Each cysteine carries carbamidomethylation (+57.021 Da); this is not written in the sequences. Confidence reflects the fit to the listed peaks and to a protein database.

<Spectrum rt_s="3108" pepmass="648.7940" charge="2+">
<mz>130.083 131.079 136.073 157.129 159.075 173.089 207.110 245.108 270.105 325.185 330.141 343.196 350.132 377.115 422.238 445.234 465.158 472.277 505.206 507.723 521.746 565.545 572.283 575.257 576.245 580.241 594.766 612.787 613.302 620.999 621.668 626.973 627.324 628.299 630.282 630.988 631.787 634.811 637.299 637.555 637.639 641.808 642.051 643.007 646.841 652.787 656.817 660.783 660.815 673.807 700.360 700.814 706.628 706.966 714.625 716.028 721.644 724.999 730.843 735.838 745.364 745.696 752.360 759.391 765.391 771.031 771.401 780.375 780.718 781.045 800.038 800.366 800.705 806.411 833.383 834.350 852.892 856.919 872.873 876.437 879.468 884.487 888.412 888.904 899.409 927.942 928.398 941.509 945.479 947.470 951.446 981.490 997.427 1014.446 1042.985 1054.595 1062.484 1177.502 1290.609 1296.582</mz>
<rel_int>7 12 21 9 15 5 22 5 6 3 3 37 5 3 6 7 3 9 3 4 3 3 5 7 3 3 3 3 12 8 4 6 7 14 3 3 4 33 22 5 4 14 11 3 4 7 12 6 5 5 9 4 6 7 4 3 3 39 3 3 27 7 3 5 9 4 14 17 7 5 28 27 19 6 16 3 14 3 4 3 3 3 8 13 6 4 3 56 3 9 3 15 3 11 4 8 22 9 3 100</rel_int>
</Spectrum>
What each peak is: 472.277 is y4; 1062.484 is y9; 350.132 is b3; 465.158 is b4; 207.110 is a2; 1296.582 is prec
Match: SFDDLCSEVPK - 0.90
Calculated mass: 1295.5704 Da; Precursor mass error: +2.4 ppm; Matched intensity: 16%; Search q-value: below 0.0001; Organism: Cuniculiplasma divulgatum; Measured neutral mass: 1295.573 Da

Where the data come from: The sample analysed here came from Cuniculiplasma divulgatum. Sample details: strain: S5 (JCM 30642T); material: cells; medium: modified DSMZ medium 88. enzyme=trypsin.